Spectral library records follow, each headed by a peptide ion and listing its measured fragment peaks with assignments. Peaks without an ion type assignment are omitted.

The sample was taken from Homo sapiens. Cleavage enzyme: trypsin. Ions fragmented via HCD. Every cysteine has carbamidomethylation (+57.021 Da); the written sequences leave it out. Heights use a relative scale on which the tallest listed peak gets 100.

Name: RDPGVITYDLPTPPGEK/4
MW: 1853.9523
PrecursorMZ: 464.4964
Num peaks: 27
102.056 11 Imm-E
129.103 19 y1-18
130.087 7 y1-17
136.076 27 Imm-Y
147.113 18 y1
171.114 9 internal PT-28
187.145 9 internal IT-28
197.129 22 internal IT-18
199.109 8 internal PT
215.140 20 internal IT
237.124 38 internal TY-28
264.146 20 y5(2+)
265.120 12 internal TY
272.136 16 b2
279.099 14 internal YD
370.211 6 b7(2+)
380.146 50 internal TYD
426.211 58 b4
430.231 25 y4
493.229 6 internal ITYD
497.285 38 a5
509.274 10 y5-18
525.280 100 b5
527.284 74 y5
707.376 25 y7-18
725.385 20 y7
1017.504 15 b9
Estimated probability: 99%

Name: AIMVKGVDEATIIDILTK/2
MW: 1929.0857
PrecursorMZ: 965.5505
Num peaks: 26
102.055 10 Imm-E
104.053 42 Imm-M
129.102 100 y1-18
130.086 12 y1-17
147.112 23 y1
157.133 32 a2
185.128 67 b2
187.143 10 internal TI-28
201.122 15 internal ID-28
215.138 13 internal TI
228.169 22 internal VK
229.117 11 internal ID
248.159 34 y2
316.167 93 b3
361.243 22 y3
387.240 12 a4
415.235 23 b4
474.326 21 y4
589.354 12 y5
699.423 10 b7
758.438 16 y14(2+)
807.966 9 y15(2+)
814.437 12 b8
1231.672 12 y11
1387.761 33 y13
1515.861 11 y14
Estimated probability: 99%

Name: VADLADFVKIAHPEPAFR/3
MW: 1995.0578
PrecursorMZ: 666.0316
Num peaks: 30
110.072 14 Imm-H
120.082 11 Imm-F
143.119 30 a2
171.114 25 b2
201.124 17 internal DL-28
227.104 10 internal PE
229.120 13 internal DL
286.141 69 b3
300.157 15 internal ADL
334.142 10 internal ADF
358.691 17 y6(2+)
490.280 53 y4
570.984 11 y15(3+)
571.318 13 y15(3+) isotope
583.332 23 y10(2+)
609.327 10 y16(3+)
609.661 17 y16(3+) isotope
632.865 14 y11(2+)
633.006 16 y17(3+)
706.401 25 y12(2+)
716.376 100 y6
763.913 43 y13(2+)
799.433 65 y14(2+)
853.436 38 y7
855.975 23 y15(2+)
913.489 48 y16(2+)
924.473 39 y8
949.008 30 y17(2+)
1037.557 27 y9
1165.657 17 y10
Estimated probability: 99%